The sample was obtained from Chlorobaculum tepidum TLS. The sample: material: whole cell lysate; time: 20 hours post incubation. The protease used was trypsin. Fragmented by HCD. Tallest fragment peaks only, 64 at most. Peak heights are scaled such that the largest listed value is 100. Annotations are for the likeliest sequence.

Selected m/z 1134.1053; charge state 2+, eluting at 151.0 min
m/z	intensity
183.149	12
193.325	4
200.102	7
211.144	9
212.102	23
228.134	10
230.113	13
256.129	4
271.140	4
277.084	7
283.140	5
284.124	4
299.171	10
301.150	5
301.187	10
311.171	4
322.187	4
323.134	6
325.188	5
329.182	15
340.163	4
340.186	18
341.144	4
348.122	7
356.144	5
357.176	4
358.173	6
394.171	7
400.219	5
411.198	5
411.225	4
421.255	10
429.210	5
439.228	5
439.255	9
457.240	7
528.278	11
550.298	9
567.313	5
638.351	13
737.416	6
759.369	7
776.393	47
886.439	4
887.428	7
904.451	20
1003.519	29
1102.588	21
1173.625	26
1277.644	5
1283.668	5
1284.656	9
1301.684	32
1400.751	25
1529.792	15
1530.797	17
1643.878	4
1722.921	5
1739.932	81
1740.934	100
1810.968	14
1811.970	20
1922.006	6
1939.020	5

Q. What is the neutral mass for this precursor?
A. The m/z less the proton mass (1.00728), all multiplied by 2, is 2266.196 Da.

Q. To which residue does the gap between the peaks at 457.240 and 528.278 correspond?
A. The gap comes to 71.038. The residue that fits is alanine (A), residue mass 71.037.

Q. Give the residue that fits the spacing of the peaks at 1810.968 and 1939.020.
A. Here the gap is 128.052, a match for glutamine (Q) with its residue mass of 128.059.

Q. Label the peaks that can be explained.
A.
y2 322.187
y3 421.255
y4 550.298
y6 776.393
y7 904.451
y8 1003.519
y9 1102.588
y10 1173.625
y11 1301.684
y12 1400.751
y13 1529.792
y15 1739.932
y16 1810.968
y17 1939.020
b3 230.113
b4 329.182
b5 457.240
b6 528.278
y6-NH3 759.369
y7-H2O 886.439
y7-NH3 887.428
y11-H2O 1283.668
y11-NH3 1284.656
y17-NH3 1922.006
b3-H2O 212.102
b4-H2O 311.171
b5-H2O 439.228
a4 301.187
internal PI-CO 183.149
internal QA 200.102
internal PI 211.144
internal VQ 228.134
internal AVQ 299.171
internal VQP 325.188
internal PIE 340.186
internal PEE 356.144
internal EVQ 357.176
internal APIE 411.225
internal PIEV 439.255
internal PIEVQ 567.313
internal PIEVQA 638.351
y13 isotope 1530.797
y15 isotope 1740.934
y16 isotope 1811.970

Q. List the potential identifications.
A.
1. ASAVQAPIEVQAVVQPEEVFR	near certain, 99%

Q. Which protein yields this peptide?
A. Magnesium chelatase, subunit I, putative (CT0063, Q8KGA5), residues 200 to 220.